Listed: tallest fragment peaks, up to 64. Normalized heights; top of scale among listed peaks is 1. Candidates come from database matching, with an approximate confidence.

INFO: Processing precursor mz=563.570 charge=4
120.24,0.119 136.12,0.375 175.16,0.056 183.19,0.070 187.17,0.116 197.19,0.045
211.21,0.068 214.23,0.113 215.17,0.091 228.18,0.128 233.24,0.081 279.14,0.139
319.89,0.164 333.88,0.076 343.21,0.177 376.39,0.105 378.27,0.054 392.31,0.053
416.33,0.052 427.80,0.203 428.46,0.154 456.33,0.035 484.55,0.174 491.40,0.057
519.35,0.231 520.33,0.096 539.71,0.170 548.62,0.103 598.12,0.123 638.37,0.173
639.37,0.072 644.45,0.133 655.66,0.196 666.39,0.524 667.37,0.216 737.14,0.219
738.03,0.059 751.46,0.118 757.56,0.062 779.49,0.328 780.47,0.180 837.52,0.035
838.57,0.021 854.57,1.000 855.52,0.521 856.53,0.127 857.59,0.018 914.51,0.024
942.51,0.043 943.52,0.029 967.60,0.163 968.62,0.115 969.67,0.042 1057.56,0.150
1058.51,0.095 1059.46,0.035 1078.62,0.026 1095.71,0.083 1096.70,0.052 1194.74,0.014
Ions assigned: 175.16 (y1 +R) | 416.33 (y3 +KI) | 644.45 (y5 +VE) | 757.56 (y6 +I) | 854.57 (y7 +P) | 427.80 (y7++) | 967.60 (y8 +L) | 484.55 (y8++) | 1095.71 (y9 +Q) | 548.62 (y9++) | 1194.74 (y10 +V) | 598.12 (y10++) | 737.14 (y12++ +YD) | 519.35 (b4) | 666.39 (b5 +F) | 333.88 (b5++) | 779.49 (b6 +L) | 942.51 (b7 +Y) | 1057.56 (b8 +D) | 837.52 (y7-NH3) | 1078.62 (y9-NH3) | 638.37 (a5) | 751.46 (a6) | 914.51 (a7) | 655.66 (y11++ or b16+++) | 120.24 (imm F) | 136.12 (imm Y) | 520.33 (b4 13C) | 667.37 (b5 13C) | 780.47 (b6 13C) | 838.57 (y7-NH3 13C) | 855.52 (y7 13C) | 943.52 (b7 13C) | 968.62 (y8 13C) | 1058.51 (b8 13C) | 1096.70 (y9 13C)
Leading candidate: SRFQFLYDVQLPIVEKIR
Probability correct: 0.99
Also possible: n/a
Mods: none
Formula: C106H167N27O27
Matched intensity: 74%
Bonds covered: 12 of 17
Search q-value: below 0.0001
Protein match: Monofunctional C1-tetrahydrofolate synthase, mitochondrial (Mthfd1l, Q3V3R1)
Position in protein: 852-869
Precursor neutral mass: 2250.251 Da
Stretches of unproven order: S1-Q4, V14-E15, K16-I17

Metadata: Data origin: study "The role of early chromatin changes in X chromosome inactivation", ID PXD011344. Material from Mus musculus was analysed. Sample details: strain: TX1072 female embryonic stem cell line or derived clone; material: embryonic stem cell nuclear extract; extract: anti-FLAG immunoprecipitation, on-bead digest. Protease for the digest: trypsin. Fragmentation was carried out by HCD, with Orbitrap Fusion as the instrument. Fragment m/z values are accurate only to about 0.5.